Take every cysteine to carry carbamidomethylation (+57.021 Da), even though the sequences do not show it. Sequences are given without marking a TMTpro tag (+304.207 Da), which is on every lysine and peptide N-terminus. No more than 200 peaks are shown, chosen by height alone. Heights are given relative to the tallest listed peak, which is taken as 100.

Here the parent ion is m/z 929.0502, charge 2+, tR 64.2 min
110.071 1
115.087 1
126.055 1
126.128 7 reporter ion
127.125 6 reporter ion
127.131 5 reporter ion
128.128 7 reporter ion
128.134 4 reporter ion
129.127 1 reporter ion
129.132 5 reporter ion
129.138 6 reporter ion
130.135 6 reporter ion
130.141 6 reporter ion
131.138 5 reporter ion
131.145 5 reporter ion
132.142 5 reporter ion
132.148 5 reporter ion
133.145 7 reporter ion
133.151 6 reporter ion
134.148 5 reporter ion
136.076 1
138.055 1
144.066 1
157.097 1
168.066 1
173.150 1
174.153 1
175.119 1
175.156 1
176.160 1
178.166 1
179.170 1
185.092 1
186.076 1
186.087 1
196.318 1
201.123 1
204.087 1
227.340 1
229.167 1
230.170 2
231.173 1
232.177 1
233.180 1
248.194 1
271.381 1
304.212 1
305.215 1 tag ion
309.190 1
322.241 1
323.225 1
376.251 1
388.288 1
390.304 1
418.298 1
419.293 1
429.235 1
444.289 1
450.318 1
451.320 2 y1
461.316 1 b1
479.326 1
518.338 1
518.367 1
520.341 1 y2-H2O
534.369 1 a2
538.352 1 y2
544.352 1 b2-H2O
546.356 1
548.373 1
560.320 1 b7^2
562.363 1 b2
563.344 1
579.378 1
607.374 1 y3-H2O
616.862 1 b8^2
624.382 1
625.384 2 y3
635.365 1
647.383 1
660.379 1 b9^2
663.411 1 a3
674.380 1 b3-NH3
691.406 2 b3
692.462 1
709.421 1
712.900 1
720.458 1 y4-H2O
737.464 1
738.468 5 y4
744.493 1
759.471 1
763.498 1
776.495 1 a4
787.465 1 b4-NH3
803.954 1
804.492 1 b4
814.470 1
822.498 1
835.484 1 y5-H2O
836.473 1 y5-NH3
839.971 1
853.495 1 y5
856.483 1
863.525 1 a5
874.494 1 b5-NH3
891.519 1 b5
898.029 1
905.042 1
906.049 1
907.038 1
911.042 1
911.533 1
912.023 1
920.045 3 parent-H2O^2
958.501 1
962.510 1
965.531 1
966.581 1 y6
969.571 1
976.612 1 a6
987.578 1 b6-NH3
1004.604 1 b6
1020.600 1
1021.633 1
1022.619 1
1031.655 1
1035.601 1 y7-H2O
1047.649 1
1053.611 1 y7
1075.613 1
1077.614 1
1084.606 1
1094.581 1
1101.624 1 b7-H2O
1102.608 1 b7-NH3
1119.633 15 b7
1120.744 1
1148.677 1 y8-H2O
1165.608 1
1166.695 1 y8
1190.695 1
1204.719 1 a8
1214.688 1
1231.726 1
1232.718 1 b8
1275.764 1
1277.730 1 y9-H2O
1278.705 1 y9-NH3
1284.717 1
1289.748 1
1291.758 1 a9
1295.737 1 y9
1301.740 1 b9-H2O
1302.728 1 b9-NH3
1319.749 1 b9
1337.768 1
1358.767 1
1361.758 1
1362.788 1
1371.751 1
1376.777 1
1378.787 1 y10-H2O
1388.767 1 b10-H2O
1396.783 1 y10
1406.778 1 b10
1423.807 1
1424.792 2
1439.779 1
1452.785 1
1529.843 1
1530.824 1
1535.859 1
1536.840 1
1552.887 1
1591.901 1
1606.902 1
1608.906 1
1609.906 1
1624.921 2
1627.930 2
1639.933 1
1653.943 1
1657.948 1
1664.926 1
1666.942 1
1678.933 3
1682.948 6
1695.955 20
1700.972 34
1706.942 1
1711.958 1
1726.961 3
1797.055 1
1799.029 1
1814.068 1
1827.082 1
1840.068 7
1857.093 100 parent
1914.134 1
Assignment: RTELSIDISSK
Match confidence: very strong, 99%
Next best: n/a
Chemical formula: C68[13C]14H143N17[15N]4O26 | Share of listed intensity explained: 70% | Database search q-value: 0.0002 | Precursor neutral mass: 1856.086 Da | Order not shown by the fragments: none

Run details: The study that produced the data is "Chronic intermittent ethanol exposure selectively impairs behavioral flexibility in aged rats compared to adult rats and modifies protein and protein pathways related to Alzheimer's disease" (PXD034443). Species of origin: Rattus norvegicus. Experimental condition: material: hippocampus; time: young adult (8 weeks old at start); tmt mix: ethanol gavage and water gavage rats; fraction: 5. Digestion protease: trypsin. MS/MS acquired on Q Exactive HF.